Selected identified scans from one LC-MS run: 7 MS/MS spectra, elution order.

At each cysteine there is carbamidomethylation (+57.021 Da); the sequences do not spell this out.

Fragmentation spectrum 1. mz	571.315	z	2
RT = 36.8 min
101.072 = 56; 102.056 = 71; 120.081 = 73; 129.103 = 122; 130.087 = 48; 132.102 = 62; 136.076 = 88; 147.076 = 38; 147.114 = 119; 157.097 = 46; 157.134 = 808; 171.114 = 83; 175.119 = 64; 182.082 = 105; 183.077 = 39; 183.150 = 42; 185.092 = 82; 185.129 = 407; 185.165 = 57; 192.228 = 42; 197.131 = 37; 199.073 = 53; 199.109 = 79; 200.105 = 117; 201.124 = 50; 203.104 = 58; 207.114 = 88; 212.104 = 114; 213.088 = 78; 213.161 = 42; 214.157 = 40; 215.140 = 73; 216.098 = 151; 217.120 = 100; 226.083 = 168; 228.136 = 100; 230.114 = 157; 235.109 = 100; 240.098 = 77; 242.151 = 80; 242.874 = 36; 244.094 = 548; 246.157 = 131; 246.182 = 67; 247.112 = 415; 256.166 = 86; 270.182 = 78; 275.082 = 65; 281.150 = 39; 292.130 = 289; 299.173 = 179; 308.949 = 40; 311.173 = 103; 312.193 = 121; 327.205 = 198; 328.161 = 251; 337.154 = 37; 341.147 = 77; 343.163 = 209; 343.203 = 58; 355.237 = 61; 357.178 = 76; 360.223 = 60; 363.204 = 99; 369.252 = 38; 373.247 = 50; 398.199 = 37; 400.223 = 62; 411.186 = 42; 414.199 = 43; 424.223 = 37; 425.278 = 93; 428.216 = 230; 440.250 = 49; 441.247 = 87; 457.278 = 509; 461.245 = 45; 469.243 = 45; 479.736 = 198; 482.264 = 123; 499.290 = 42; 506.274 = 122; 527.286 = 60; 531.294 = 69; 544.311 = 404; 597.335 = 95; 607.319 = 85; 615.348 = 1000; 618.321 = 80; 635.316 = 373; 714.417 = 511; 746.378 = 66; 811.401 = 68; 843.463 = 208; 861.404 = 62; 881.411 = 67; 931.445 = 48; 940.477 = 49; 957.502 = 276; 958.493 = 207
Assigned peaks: [(102.056, "immonium E"), (129.103, "y(1)-H2O"), (130.087, "y(1)-NH3"), (147.114, "y(1)"), (157.134, "a(2)"), (185.129, "b(2)"), (246.182, "y(2)"), (299.173, "b(3)"), (311.173, "PNV internal"), (343.163, "NEV internal"), (343.203, "y(3)-NH3"), (357.178, "LNE internal"), (360.223, "y(3)"), (400.223, "a(4)"), (411.186, "b(4)-NH3"), (414.199, "NEVA internal"), (428.216, "b(4)"), (440.250, "y(4)-NH3"), (457.278, "y(4)"), (499.290, "a(5)"), (527.286, "b(5)"), (544.311, "y(5)"), (597.335, "y(6)-H2O"), (615.348, "y(6)"), (714.417, "y(7)"), (843.463, "y(8)"), (940.477, "y(9)-NH3"), (957.502, "y(9)")]
Call: ALNEVASPNVK
Confidence in the match: high, 99%
Mods: none
Calculated mass: 1140.6139 Da
Species: Marchantia polymorpha

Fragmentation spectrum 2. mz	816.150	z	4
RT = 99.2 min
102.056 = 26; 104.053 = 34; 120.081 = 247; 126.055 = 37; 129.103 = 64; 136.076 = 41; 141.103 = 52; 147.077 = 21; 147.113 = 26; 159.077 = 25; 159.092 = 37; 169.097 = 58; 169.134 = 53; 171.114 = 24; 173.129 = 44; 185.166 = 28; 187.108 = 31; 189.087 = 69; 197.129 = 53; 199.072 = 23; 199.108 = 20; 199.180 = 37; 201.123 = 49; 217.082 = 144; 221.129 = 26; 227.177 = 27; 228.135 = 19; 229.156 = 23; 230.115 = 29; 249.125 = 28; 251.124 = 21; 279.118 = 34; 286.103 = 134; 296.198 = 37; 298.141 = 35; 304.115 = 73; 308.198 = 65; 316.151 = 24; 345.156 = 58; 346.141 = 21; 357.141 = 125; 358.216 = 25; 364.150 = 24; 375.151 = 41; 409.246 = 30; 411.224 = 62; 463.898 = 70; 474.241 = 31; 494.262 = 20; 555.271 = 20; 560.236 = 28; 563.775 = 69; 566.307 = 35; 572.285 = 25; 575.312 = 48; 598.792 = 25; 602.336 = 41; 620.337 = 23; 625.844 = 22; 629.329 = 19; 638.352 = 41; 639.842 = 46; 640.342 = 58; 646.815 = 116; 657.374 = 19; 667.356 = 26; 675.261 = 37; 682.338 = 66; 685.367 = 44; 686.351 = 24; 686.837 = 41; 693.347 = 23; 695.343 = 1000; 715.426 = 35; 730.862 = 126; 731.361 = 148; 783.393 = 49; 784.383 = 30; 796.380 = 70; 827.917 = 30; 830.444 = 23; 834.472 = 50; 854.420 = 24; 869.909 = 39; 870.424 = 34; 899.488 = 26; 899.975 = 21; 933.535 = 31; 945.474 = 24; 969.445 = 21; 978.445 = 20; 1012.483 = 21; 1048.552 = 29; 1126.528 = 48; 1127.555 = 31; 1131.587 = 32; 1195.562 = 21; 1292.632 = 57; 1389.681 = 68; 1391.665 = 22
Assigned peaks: [(102.056, "immonium E"), (104.053, "immonium M"), (120.081, "immonium F"), (136.076, "immonium Y"), (141.103, "AP-CO internal"), (159.077, "SA internal"), (169.097, "AP internal"), (169.134, "PV-CO internal"), (171.114, "TP-CO internal"), (189.087, "a(2)"), (197.129, "PV internal"), (199.072, "b(2)-H2O"), (199.108, "TP internal"), (217.082, "b(2)"), (221.129, "TF-CO internal"), (230.115, "TAG internal"), (249.125, "TF internal"), (251.124, "FM-CO internal"), (279.118, "FM internal"), (286.103, "b(3)-H2O"), (296.198, "PVV internal"), (298.141, "VDT-H2O internal"), (304.115, "b(3)"), (308.198, "PPI internal"), (316.151, "VDT internal"), (346.141, "DTF-H2O internal"), (357.141, "b(4)-H2O"), (358.216, "y(7)++"), (364.150, "DTF internal"), (375.151, "b(4)"), (409.246, "PPIT internal"), (411.224, "PVVD internal"), (463.898, "y(13)+++"), (474.241, "y(5)"), (560.236, "PPSYD internal"), (602.336, "y(6)"), (646.815, "y(12)++"), (675.261, "PPSYDD internal"), (682.338, "b(7)"), (686.837, "y(13)-NH3++"), (695.343, "y(13)++"), (715.426, "y(7)"), (730.862, "y(14)++"), (731.361, "y(14)++ M+1"), (783.393, "b(8)"), (784.383, "y(22)+++"), (796.380, "y(15)++"), (830.444, "y(8)"), (854.420, "b(9)"), (869.909, "y(16)++"), (945.474, "y(9)"), (969.445, "y(18)-NH3++"), (1012.483, "b(11)"), (1195.562, "y(11)"), (1292.632, "y(12)"), (1389.681, "y(13)")]
Call: SESAPPITAGTPVVDTFMAPPSYDDIKANGGR
Confidence in the match: high, 99%
Mods: none
Calculated mass: 3260.5660 Da

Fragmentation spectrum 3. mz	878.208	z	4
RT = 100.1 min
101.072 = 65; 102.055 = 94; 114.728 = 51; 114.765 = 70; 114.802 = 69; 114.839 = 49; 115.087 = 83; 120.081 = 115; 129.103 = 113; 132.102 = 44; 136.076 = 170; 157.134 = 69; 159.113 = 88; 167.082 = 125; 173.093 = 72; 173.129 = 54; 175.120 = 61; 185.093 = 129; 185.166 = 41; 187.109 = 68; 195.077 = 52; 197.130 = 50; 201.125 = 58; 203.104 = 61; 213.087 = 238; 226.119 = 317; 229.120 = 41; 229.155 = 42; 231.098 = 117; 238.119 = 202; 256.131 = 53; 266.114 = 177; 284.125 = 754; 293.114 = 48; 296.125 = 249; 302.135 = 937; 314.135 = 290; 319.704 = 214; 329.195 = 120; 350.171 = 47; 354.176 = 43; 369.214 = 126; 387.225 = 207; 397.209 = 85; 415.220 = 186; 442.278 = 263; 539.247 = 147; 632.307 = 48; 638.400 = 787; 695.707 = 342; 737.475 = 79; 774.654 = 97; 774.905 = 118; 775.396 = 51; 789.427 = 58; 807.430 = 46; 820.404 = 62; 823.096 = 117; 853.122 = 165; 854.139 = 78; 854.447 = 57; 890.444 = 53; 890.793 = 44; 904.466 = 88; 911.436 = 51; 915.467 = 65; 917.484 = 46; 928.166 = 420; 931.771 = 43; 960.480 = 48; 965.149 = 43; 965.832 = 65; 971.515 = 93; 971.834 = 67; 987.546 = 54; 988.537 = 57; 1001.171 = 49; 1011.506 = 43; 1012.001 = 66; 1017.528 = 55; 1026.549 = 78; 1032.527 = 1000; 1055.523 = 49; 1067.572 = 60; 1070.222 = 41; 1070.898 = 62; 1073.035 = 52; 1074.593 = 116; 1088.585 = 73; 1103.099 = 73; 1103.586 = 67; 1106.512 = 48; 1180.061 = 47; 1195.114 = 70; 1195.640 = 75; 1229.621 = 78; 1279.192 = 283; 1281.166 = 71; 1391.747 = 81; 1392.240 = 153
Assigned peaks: [(101.072, "immonium Q"), (102.055, "a(1)"), (120.081, "immonium F"), (136.076, "immonium Y"), (159.113, "VS-CO internal"), (167.082, "PS-H2O internal"), (173.093, "TA internal"), (175.120, "y(1)"), (185.093, "PS internal"), (187.109, "VS internal"), (197.130, "VP internal"), (201.125, "EV-CO internal"), (203.104, "a(2)"), (213.087, "b(2)-H2O"), (226.119, "PQ internal"), (229.120, "EV internal"), (231.098, "b(2)"), (284.125, "b(3)-H2O"), (296.125, "PSE-H2O internal"), (302.135, "b(3)"), (314.135, "PSE internal"), (319.704, "y(6)++"), (329.195, "y(3)"), (350.171, "SYV internal"), (354.176, "QPAG internal"), (369.214, "ALPS internal"), (387.225, "a(4)"), (397.209, "b(4)-H2O"), (415.220, "b(4)"), (442.278, "y(4)"), (539.247, "PSEPQ internal"), (638.400, "y(6)"), (737.475, "y(7)"), (853.122, "y(25)+++"), (928.166, "y(27)+++"), (987.546, "y(9)"), (1032.527, "y(30)+++"), (1070.222, "y(31)+++"), (1074.593, "y(10)"), (1195.114, "y(23)++"), (1279.192, "y(25)++"), (1391.747, "y(27)++"), (1392.240, "y(27)++ M+1")]
Call: ETALPSEPQPAGQAGSRPGFKTEVSSYVPVLPGR
Confidence in the match: fairly high, 90%
Mods: none
Calculated mass: 3508.7950 Da

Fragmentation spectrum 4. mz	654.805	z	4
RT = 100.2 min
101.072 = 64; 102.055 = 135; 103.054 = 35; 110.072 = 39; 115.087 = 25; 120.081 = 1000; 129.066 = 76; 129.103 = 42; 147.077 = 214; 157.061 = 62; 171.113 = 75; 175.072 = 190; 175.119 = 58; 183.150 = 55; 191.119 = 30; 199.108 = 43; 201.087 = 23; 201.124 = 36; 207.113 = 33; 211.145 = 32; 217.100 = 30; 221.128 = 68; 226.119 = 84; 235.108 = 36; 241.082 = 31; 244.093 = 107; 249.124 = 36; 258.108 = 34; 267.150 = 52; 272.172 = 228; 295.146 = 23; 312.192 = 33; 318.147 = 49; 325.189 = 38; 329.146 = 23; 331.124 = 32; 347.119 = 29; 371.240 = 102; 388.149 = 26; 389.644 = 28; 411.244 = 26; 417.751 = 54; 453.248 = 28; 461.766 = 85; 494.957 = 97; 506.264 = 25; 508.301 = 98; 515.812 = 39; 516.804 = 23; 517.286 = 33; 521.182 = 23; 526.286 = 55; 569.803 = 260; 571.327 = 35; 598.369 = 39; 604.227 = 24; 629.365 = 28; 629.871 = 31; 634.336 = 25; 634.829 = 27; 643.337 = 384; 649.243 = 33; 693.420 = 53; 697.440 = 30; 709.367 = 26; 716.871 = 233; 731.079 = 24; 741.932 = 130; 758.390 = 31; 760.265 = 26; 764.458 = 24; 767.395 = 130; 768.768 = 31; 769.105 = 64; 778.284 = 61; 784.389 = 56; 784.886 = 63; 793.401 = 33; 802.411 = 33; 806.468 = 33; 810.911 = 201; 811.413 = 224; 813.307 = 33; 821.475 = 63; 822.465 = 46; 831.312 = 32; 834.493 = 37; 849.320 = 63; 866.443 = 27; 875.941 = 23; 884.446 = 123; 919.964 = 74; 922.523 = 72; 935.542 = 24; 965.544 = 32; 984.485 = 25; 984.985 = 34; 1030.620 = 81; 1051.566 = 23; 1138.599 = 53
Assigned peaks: [(101.072, "immonium Q"), (102.055, "immonium E"), (110.072, "immonium H"), (120.081, "immonium F"), (129.066, "GA internal"), (147.077, "a(2)"), (157.061, "b(2)-H2O"), (175.072, "b(2)"), (175.119, "y(1)"), (201.087, "EA internal"), (207.113, "FS-CO internal"), (221.128, "TF-CO internal"), (235.108, "FS internal"), (244.093, "b(3)-H2O"), (249.124, "TF internal"), (258.108, "QE internal"), (267.150, "FF-CO internal"), (272.172, "y(2)"), (295.146, "FF internal"), (329.146, "QEA internal"), (331.124, "b(4)-H2O"), (347.119, "SSGD internal"), (371.240, "y(3)"), (388.149, "b(5)-H2O"), (411.244, "y(8)++"), (453.248, "y(9)-NH3++"), (461.766, "y(9)++"), (508.301, "y(4)"), (517.286, "y(10)-H2O++"), (521.182, "b(6)"), (526.286, "y(10)++"), (569.803, "y(11)++"), (634.336, "y(12)-H2O++"), (634.829, "y(12)-NH3++"), (643.337, "y(12)++"), (649.243, "b(7)"), (693.420, "y(6)"), (716.871, "y(13)++"), (758.390, "y(14)-H2O++"), (764.458, "y(7)"), (767.395, "y(14)++"), (778.284, "b(8)"), (810.911, "y(15)++"), (811.413, "y(15)++ M+1"), (821.475, "y(8)"), (831.312, "b(9)-H2O"), (849.320, "b(9)"), (884.446, "y(16)++"), (919.964, "y(17)++"), (922.523, "y(9)"), (984.485, "y(18)++"), (984.985, "y(18)++ M+1"), (1051.566, "y(10)"), (1138.599, "y(11)")]
Call: SSSSGDQEAFSTFFSETGAGKHVPR
Confidence in the match: high, 99%
Mods: none
Calculated mass: 2615.1888 Da
Species: Marchantia polymorpha
Likely interfering peptide: TPLLAREPSPAPQVQPVHVVQPVR (4+, m/z 654.63): b(2) 199.108, b(3) 312.192, y(5) 598.369, y(6) 697.440, y(7) 834.493, b(9) 965.544, y(9) 1030.620

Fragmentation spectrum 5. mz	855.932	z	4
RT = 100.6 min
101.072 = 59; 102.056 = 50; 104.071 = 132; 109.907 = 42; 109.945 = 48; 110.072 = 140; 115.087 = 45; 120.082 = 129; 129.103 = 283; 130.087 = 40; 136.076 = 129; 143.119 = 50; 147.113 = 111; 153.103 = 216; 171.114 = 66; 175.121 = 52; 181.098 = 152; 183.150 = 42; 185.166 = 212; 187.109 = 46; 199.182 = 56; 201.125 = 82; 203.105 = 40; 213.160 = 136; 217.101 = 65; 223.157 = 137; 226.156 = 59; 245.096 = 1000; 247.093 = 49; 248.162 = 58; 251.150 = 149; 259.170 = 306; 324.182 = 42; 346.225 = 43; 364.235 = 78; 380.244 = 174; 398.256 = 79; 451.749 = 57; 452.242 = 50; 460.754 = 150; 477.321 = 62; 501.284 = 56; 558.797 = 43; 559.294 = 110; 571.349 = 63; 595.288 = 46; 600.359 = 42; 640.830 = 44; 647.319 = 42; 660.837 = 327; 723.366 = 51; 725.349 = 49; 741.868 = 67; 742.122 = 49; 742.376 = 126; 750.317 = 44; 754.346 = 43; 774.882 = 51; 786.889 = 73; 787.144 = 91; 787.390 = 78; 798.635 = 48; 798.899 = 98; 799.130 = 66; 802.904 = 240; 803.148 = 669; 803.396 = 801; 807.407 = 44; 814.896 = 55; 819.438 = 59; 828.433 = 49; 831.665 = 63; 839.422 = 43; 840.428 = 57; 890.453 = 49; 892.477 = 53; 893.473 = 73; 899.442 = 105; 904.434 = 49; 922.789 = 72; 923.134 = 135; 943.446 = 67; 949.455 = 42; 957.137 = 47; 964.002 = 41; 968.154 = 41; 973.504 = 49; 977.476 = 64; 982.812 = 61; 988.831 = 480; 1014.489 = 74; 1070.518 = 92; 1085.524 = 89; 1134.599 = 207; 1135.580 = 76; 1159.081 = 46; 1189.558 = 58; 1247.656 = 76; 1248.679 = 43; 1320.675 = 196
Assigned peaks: [(101.072, "immonium Q"), (102.056, "immonium E"), (110.072, "immonium H"), (129.103, "y(1)-H2O"), (130.087, "y(1)-NH3"), (147.113, "y(1)"), (185.166, "a(2)"), (213.160, "b(2)"), (248.162, "y(2)"), (723.366, "y(21)+++"), (828.433, "y(7)"), (899.442, "y(18)++"), (922.789, "y(27)+++"), (943.446, "y(8)"), (988.831, "y(29)+++"), (1014.489, "y(9)"), (1085.524, "y(10)")]
Call: VLPM[Oxidation]PTGPSLEDIEKGLTANANAAADHEQSVTK
Confidence in the match: fairly high, 90%
Mods: oxidation on M4
Calculated mass: 3419.6879 Da
Species: Marchantia polymorpha

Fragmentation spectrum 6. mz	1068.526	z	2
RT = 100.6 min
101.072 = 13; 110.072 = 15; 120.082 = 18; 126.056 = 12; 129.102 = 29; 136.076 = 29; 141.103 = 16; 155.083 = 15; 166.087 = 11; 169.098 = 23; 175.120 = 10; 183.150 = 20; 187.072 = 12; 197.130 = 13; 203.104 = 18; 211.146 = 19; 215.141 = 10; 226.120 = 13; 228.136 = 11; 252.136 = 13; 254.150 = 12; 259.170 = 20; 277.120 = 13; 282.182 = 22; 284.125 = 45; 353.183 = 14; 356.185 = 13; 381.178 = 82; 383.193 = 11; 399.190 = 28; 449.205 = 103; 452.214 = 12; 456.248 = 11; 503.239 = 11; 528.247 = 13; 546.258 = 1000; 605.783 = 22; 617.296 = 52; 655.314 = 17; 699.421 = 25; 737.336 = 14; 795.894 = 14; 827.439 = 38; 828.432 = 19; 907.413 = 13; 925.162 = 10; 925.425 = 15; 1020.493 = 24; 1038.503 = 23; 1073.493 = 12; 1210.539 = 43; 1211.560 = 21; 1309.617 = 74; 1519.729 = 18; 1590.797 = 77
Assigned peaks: [(110.072, "immonium H"), (120.082, "immonium F"), (141.103, "AP-CO internal"), (155.083, "PG internal"), (166.087, "y(1)"), (169.098, "AP internal"), (183.150, "PL-CO internal"), (187.072, "GE internal"), (197.130, "VP internal"), (211.146, "PL internal"), (215.141, "TI internal"), (252.136, "PPG internal"), (277.120, "y(2)-H2O"), (282.182, "PLA internal"), (284.125, "PGE internal"), (356.185, "b(3)-H2O"), (381.178, "PPGE internal"), (449.205, "y(4)"), (503.239, "b(4)"), (528.247, "y(5)-H2O"), (546.258, "y(5)"), (605.783, "b(11)++"), (617.296, "y(6)"), (655.314, "b(12)++"), (737.336, "b(6)"), (795.894, "b(15)++"), (827.439, "y(8)"), (907.413, "b(8)-H2O"), (925.425, "b(8)"), (1020.493, "b(9)-H2O"), (1038.503, "b(9)"), (1210.539, "b(11)"), (1309.617, "b(12)"), (1590.797, "b(15)")]
Call: HVHESFSTIGDVPLAPPGEF
Confidence in the match: high, 99%
Mods: none
Calculated mass: 2135.0324 Da
Species: Marchantia polymorpha

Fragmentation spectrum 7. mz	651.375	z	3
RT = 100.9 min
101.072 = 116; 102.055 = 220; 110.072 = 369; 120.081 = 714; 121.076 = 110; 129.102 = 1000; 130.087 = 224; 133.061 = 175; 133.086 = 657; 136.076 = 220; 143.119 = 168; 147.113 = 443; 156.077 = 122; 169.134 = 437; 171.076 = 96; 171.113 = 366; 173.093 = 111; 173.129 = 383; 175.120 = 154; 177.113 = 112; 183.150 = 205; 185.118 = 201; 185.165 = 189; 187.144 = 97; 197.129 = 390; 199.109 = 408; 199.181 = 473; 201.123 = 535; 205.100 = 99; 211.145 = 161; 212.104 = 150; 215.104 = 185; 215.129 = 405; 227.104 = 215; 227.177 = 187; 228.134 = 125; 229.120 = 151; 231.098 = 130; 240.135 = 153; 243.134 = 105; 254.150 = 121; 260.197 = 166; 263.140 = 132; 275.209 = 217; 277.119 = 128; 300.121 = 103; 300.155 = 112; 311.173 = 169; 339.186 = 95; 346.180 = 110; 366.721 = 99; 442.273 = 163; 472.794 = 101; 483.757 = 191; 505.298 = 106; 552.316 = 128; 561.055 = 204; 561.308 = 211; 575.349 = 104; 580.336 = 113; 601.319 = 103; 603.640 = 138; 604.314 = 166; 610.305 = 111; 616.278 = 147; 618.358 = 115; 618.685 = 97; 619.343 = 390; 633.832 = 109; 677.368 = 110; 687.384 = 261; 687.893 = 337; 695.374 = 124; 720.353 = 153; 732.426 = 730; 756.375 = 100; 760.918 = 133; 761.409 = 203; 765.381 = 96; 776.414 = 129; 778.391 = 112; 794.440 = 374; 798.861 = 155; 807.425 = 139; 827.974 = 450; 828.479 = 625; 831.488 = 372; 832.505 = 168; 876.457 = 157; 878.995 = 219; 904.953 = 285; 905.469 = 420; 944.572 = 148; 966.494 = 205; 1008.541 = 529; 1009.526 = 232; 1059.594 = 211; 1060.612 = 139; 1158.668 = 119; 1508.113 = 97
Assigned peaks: [(102.055, "immonium E"), (129.102, "y(1)-H2O"), (130.087, "y(1)-NH3"), (147.113, "y(1)"), (169.134, "a(2)"), (197.129, "b(2)"), (275.209, "y(2)"), (311.173, "PNV internal"), (366.721, "y(6)++"), (472.794, "y(8)++"), (505.298, "y(4)"), (552.316, "y(15)+++"), (619.343, "y(5)"), (677.368, "b(7)-H2O"), (695.374, "b(7)"), (732.426, "y(6)"), (794.440, "b(8)"), (827.974, "y(15)++"), (828.479, "y(15)++ M+1"), (831.488, "y(7)"), (944.572, "y(8)"), (1008.541, "b(10)"), (1059.594, "y(9)"), (1158.668, "y(10)")]
Call: VPTPNVSVVDLVINTEKK
Confidence in the match: high, 99%
Mods: none
Calculated mass: 1951.0990 Da
Species: Marchantia polymorpha

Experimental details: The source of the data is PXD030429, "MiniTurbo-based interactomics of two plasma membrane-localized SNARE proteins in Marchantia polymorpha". Origin (species): Marchantia polymorpha. Protease used: trypsin. These are HCD spectra acquired on Q Exactive.